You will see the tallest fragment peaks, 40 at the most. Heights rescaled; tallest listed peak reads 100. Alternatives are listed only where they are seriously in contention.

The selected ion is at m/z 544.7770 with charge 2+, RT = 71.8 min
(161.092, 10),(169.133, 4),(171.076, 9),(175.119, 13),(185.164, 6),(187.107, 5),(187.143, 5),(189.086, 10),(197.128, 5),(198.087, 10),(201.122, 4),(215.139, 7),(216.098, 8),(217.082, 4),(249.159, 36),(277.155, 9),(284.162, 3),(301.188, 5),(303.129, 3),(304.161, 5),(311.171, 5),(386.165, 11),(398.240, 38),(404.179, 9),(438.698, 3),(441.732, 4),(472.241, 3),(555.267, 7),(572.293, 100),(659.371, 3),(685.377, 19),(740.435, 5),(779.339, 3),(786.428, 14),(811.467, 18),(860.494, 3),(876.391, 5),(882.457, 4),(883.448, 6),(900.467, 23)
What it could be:
1. STNTLPNWR (99%)
Modifications: none
Formula: C47H73N15O15
Explained intensity: 62%
Cleavages seen: 5 of 8
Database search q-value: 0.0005
Protein: Glutamate synthase [NADPH] large chain (gltB, O67512)
Location: 208-216
Species: Aquifex aeolicus
Precursor neutral mass: 1087.539 Da
Peptide ends: one end was not made by the enzyme
Peak identities:
* 175.12 = y1
* 572.29 = y4
* 685.38 = y5
* 786.43 = y6
* 900.47 = y7
* 189.09 = b2
* 303.13 = b3
* 404.18 = b4
* 555.27 = y4-NH3
* 882.46 = y7-H2O
* 883.45 = y7-NH3
* 441.73 = y7-H2O++
* 171.08 = b2-H2O
* 386.17 = b4-H2O
* 161.09 = a2
* 187.14 = internal TL-CO
* 197.13 = internal TL-H2O
* 198.09 = internal TN-H2O
* 215.14 = internal TL
* 216.10 = internal TN

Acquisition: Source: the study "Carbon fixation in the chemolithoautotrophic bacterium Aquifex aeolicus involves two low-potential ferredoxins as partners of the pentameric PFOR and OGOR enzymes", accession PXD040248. Origin (species): Aquifex aeolicus. The sample: strain: VF5; material: cells; medium: SME mineral medium with thiosulfate under H2/CO2; time: late exponential phase; extract: total protein extract (5% SDS), S-Trap digestion. The protease here was trypsin. Acquired on Q Exactive with HCD.